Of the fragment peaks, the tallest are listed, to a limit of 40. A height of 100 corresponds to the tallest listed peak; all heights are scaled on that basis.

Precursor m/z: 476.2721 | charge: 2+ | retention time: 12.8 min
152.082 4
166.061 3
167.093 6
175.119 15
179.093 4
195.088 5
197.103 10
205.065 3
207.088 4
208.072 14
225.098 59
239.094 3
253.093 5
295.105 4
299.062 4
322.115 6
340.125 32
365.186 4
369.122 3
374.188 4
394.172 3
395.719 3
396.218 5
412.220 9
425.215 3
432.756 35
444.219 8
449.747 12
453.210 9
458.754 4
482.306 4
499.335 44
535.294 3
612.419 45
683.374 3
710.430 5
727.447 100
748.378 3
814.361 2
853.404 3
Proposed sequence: SHDLPVKR
Est. probability: 0.99
Mods: none
Elemental formula: C41H70N14O12
Theoretical neutral mass: 950.5298 Da
Error: -0.1 ppm
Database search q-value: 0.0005
Residues the ladder does not order: P5-K7
Peak labels: 175.119 -> y(1); 197.103 -> a(2); 207.088 -> b(2)-H2O; 225.098 -> b(2); 253.093 -> internal HD; 322.115 -> b(3)-H2O; 340.125 -> b(3); 425.215 -> a(4); 432.756 -> y(7)^2+; 453.210 -> b(4); 482.306 -> y(4)-NH3; 499.335 -> y(4); 612.419 -> y(5); 727.447 -> y(6)

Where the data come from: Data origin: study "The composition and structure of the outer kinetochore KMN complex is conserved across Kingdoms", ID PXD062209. The specimen is from Arabidopsis thaliana. Experimental condition: material: cell suspension culture; extract: GSrhino affinity purification, on-bead digest. Digested with trypsin. Analysis was carried out on Q Exactive.